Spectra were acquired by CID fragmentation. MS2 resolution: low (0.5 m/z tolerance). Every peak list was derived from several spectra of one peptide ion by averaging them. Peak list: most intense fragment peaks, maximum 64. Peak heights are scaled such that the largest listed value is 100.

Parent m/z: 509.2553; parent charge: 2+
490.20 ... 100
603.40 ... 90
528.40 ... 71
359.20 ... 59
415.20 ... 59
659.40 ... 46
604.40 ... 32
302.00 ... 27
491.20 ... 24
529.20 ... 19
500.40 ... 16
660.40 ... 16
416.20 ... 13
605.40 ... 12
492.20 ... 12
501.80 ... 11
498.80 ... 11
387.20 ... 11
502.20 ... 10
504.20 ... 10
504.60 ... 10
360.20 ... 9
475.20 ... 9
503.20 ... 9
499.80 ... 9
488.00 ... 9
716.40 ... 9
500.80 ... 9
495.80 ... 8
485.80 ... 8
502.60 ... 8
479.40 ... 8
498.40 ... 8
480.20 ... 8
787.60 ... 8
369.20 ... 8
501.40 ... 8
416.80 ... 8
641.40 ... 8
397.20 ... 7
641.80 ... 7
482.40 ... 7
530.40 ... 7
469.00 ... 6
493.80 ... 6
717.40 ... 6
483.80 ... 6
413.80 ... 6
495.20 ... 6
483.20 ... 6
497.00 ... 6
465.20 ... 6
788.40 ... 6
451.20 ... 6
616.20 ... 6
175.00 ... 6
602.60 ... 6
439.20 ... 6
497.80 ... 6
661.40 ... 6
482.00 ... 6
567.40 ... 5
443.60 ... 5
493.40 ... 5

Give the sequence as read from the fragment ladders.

The precursor at m/z 509.2553 with charge 2+ has a neutral mass of 1016.496 Da.

y series, C-terminal end first, starting from the mass of water plus a proton (19.018):
y1 175.00: +155.98 = R
y3 359.20: +184.20 = possibly A + L/I, or P + S (order not shown)
y4 490.20: +131.00 = M
y5 603.40: +113.20 = L/I
y6 716.40: +113.00 = L/I
y7 787.60: +71.20 = A
Mass difference, last y ion to MH+: 229.90 = possibly D + D, or E + T, or M + V (order not shown)

Reading from the N-terminal end, the b series starts at a proton (1.007):
b ion 302.00: +300.99 = possibly D + W (order not shown)
b ion 415.20: +113.20 = L/I
b ion 528.40: +113.20 = L/I
b ion 659.40: +131.00 = M
Gap between the last b ion and the whole peptide (MH+, less water): 340.09 = a gap that this step does not resolve

Sequence with mass gaps: [229.90 Da]ALLM[184.20 Da]R. I and L are not distinguished.

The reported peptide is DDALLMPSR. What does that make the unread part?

The gap of 229.90 is DD, calculated 230.054.
The gap of 184.20 is PS, calculated 184.085.
The peptide's calculated mass is 1016.496 Da.

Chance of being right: 99%
What each peak is:
175.00 → y1
359.20 → y3
490.20 → y4
603.40 → y5
716.40 → y6
787.60 → y7
302.00 → b3
415.20 → b4
528.40 → b5
659.40 → b6
397.20 → b4-18
641.40 → b6-18
500.40 → prec-18^2
360.20 → y3 13C
416.20 → b4 13C
491.20 → y4 13C
604.40 → y5 13C
660.40 → b6 13C